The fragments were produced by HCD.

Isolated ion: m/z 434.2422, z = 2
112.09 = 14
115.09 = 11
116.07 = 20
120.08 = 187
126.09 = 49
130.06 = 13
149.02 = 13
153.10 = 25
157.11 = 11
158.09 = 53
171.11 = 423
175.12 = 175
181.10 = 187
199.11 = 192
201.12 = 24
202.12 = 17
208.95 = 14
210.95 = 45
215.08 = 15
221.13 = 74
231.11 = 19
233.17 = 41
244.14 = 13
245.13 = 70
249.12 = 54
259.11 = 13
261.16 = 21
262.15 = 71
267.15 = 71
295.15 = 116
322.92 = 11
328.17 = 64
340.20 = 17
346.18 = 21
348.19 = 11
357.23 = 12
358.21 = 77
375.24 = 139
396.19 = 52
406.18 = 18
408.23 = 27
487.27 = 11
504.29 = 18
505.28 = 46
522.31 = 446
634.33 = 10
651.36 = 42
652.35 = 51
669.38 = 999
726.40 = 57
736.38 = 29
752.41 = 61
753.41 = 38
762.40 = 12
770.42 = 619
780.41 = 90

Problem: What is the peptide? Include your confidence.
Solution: PTFFLSR (99%)

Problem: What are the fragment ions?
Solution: y5 at 669.38 | y6 at 770.42 | y4 at 522.31 | a2 at 171.11 | b2 at 199.11 | b2-H2O at 181.10 | immonium F at 120.08 | y1 at 175.12 | y3 at 375.24 | int. FF at 295.15 | y3-NH3 at 358.21 | int. TF-CO at 221.13 | y2 at 262.15 | int. FF-CO at 267.15 | y2-NH3 at 245.13 | b3-H2O at 328.17 | y6-H2O at 752.41 | int. TF at 249.12 | y1-NH3 at 158.09 | int. TFF at 396.19 | y5-NH3 at 652.35 | y4-NH3 at 505.28 | y5-H2O at 651.36 | int. FL-CO at 233.17 | int. FFL at 408.23 | int. LS at 201.12 | b3 at 346.18 | int. FL at 261.16 | int. TF-H2O at 231.11 | y4-H2O at 504.29 | immonium R-NH3 at 112.09 | y2-H2O at 244.14 | y3-H2O at 357.23 | int. FLS at 348.19 | y1-H2O at 157.11